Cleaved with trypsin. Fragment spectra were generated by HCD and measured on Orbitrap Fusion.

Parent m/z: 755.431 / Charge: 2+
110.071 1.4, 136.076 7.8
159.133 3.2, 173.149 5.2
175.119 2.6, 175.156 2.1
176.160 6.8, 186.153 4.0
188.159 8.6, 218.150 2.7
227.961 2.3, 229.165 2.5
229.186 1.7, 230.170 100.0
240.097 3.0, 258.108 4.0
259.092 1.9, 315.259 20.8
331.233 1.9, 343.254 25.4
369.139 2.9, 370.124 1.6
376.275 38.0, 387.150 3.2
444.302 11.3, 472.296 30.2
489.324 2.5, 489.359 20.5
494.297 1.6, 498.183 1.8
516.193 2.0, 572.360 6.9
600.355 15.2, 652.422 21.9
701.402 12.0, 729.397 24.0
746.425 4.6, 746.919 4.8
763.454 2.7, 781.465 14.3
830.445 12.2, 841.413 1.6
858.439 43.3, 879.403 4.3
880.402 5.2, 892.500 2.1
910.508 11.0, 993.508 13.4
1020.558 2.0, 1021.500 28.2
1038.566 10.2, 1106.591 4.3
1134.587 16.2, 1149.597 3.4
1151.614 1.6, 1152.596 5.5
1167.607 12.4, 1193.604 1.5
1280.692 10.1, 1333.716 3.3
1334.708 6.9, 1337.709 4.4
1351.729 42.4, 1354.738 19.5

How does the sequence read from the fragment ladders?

For the precursor at m/z 755.431 in charge state 2+, the neutral mass is 1508.847 Da.

The y series is read from the C-terminus and starts from water plus a proton (19.018):
y1 376.275: +357.257 = K(+229.16)
y2 489.359: +113.084 = L/I
y3 652.422: +163.063 = Y
y4 781.465: +129.043 = E
y5 910.508: +129.043 = E
y6 1038.566: +128.058 = Q
y7 1167.607: +129.041 = E
From: last y ion; to: whole peptide (MH+); difference: 342.25 = L/I with the terminal +229.16

Beginning at a proton (1.007), read the b ions from the N-terminus:
b1 343.254: +342.247 = L/I with the terminal +229.16
b2 472.296: +129.042 = E
b3 600.355: +128.059 = Q
b4 729.397: +129.042 = E
b5 858.439: +129.042 = E
b6 1021.500: +163.061 = Y
b7 1134.587: +113.087 = L/I
Gap from the last b ion to MH+ - H2O: 357.26 = K(+229.16)

The matching peptide is [TMT6plex]-LEQEEYLK[TMT6plex]; 1508.849 Da is its calculated mass. Caveat: nothing in these steps tells L from I.

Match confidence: 0.99
Explained peaks: Y immonium = 136.076, cleaved tag = 230.170, EQ-H2O internal = 240.097, EQ internal = 258.108, EE internal = 259.092, a1 = 315.259, b1 = 343.254, EQE-H2O internal = 369.139, y1 = 376.275, EQE internal = 387.150, a2 = 444.302, b2 = 472.296, y2 = 489.359, EQEE internal = 516.193, a3 = 572.360, b3 = 600.355, y3 = 652.422, a4 = 701.402, b4 = 729.397, p-H2O^2 = 746.425, p-NH3^2 = 746.919, y4-H2O = 763.454, y4 = 781.465, a5 = 830.445, b5-NH3 = 841.413, b5 = 858.439, y5-H2O = 892.500, y5 = 910.508, a6 = 993.508, y6-H2O = 1020.558, b6 = 1021.500, y6 = 1038.566, a7 = 1106.591, b7 = 1134.587, y7-H2O = 1149.597, y7 = 1167.607